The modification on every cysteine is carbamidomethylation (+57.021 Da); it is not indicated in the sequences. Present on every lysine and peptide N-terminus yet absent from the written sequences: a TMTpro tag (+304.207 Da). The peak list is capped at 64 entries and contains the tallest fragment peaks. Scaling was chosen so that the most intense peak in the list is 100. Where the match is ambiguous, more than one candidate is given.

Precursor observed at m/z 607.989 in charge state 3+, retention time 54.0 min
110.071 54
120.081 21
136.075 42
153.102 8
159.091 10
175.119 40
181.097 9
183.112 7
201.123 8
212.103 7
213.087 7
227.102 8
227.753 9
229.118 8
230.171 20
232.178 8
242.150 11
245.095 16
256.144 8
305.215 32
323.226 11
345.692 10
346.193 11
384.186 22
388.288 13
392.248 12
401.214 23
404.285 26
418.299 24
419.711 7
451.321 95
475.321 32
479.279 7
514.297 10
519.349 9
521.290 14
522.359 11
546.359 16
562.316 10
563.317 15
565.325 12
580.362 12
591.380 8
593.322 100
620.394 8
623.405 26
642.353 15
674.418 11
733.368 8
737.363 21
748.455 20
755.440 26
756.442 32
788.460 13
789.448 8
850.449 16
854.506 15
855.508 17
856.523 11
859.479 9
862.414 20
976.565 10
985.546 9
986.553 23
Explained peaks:
- 175.119: y1+
- 305.215: whole tag
- 384.186: y3-NH3+
- 392.248: b1+
- 401.214: y3+
- 479.279: b2+
- 514.297: y4+
- 565.325: a3+
- 593.322: b3+
- 642.353: y5+
- 755.440: y6+
- 854.506: y7+
- 985.546: y8+
Leading candidate: SSNPM[+15.9949]MVLQLPER
Confidence: probable, 90%
Alternative assignments: SSNPMM[+15.9949]VLQLPER (unlikely, 5%)
Positional isomers that this scan does not fully resolve.
Share of listed intensity explained: 28% | Bond coverage: 10 of 12 | Source protein: mRNA export factor RAE1 (RAE1, P78406) | Position in protein: 160-172 | Measured neutral mass: 1820.945 Da | Residues the ladder does not order: P4-M5, P11-E12

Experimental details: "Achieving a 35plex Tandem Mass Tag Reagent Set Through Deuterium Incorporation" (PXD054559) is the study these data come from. This sample is of Homo sapiens origin. Digestion protease: trypsin. Precursors were fragmented using HCD.